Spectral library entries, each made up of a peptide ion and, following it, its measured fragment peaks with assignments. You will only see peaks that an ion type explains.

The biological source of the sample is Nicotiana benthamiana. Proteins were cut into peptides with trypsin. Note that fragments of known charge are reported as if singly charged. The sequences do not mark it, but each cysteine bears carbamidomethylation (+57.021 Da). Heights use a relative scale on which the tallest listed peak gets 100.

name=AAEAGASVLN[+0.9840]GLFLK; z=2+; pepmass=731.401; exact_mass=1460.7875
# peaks
(102.055, 15)[E immonium] (115.086, 29)[a2] (120.081, 16)[F immonium] (129.102, 6)[y1-H2O] (143.081, 62)[b2]
(147.113, 13)[y1] (173.092, 6)[int. AE-CO] (200.103, 9)[int. AGA] (201.087, 19)[int. AE] (260.197, 11)[y2]
(272.124, 59)[b3] (329.146, 9)[int. AEAG] (343.161, 13)[b4] (382.172, 9)[b5-H2O] (400.183, 17)[b5]
(407.265, 13)[y3] (443.225, 7)[a6] (471.219, 12)[b6] (540.240, 6)[b7-H2O] (577.370, 34)[y5]
(639.310, 6)[b8-H2O] (692.397, 68)[y6] (805.481, 91)[y7] (904.549, 40)[y8] (991.572, 62)[y9]
(1062.618, 35)[y10] (1101.632, 7)[y11-H2O] (1119.640, 100)[y11] (1190.677, 48)[y12] (1319.721, 7)[y13]
//
Certainty: 99%